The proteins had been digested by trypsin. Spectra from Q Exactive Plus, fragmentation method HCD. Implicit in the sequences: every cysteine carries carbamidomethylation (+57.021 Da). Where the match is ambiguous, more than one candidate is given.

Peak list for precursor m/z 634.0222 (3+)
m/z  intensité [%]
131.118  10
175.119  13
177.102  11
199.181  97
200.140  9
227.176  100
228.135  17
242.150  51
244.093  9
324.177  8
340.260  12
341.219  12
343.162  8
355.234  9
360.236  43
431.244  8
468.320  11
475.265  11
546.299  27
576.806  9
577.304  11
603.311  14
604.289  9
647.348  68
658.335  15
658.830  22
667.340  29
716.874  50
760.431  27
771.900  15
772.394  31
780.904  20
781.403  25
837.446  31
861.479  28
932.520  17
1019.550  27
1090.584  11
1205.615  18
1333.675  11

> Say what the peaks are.
175.119 y1, 932.520 y8, 1019.550 y9, 1090.584 y10, 1205.615 y11, 603.311 y11++, 1333.675 y12, 667.340 y12++, 716.874 y13++, 780.904 y14++, 837.446 y15++, 227.176 b2, 340.260 b3, 468.320 b4, 658.335 y12-H2O++, 658.830 y12-NH3++, 771.900 y14-H2O++, 772.394 y14-NH3++, 199.181 a2, 200.140 internal QV-CO, 228.135 internal QV, 242.150 internal LQ, 244.093 internal QD, 341.219 internal LQV, 343.162 internal VQD, 355.234 internal LLQ, 781.403 y14++ 13C

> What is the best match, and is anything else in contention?
LLLQVQDASQTITADKR
Confidence: very strong, 99%
Lower-ranked matches: n/a

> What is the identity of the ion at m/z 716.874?
m/z 716.874 is due to y13++, that is, the last 13 residues (VQDASQTITADKR), charge 2+.

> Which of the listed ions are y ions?
y1, y8, y9, y10, y11, y12, y13, y14 and y15.

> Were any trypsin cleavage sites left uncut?
Yes, 1; the enzyme did not cut after K16.

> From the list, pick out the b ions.
b2, b3 and b4.